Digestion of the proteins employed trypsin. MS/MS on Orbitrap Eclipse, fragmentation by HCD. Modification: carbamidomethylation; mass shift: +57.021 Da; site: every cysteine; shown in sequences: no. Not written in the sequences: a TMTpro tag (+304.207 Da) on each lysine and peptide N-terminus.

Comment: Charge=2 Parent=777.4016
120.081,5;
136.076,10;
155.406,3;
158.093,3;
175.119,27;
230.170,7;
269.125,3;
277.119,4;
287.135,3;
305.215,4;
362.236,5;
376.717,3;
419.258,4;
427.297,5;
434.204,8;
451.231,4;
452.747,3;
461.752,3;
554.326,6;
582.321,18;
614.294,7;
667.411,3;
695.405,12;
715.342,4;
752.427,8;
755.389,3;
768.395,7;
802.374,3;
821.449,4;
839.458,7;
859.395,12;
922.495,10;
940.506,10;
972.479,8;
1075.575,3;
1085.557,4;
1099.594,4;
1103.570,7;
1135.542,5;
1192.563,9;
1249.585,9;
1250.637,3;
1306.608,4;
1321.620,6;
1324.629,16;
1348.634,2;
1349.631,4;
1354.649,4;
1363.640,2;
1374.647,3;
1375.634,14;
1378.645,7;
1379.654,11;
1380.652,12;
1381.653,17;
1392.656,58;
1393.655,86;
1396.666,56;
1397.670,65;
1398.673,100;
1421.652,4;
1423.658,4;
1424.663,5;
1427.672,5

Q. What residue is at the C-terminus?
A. Arginine, written R.

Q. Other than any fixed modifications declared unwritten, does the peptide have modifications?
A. No, none to report.

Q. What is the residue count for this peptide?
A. It contains 11 residues.

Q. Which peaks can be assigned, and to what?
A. 175.119 (y1 +R), 451.231 (y3 +FE), 614.294 (y4 +Y), 715.342 (y5 +T), 802.374 (y6 +S), 859.395 (y7 +G), 972.479 (y8 +I), 1135.542 (y9 +Y), 1192.563 (y10 +G), 362.236 (b1 +G), 419.258 (b2 +G), 582.321 (b3 +Y), 695.405 (b4 +I), 752.427 (b5 +G), 839.458 (b6 +S), 940.506 (b7 +T), 1103.570 (b8 +Y), 1250.637 (b9 +F), 158.093 (y1-NH3), 287.135 (y2-NH3), 434.204 (y3-NH3), 821.449 (b6-H2O), 922.495 (b7-H2O), 1085.557 (b8-H2O), 554.326 (a3), 667.411 (a4), 1075.575 (a8), 768.395 (prec-H2O²⁺), 120.081 (immonium F), 136.076 (immonium Y), 305.215 (whole tag)

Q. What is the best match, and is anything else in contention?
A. GGYIGSTYFER [99%]

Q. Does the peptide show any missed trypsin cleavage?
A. None were missed.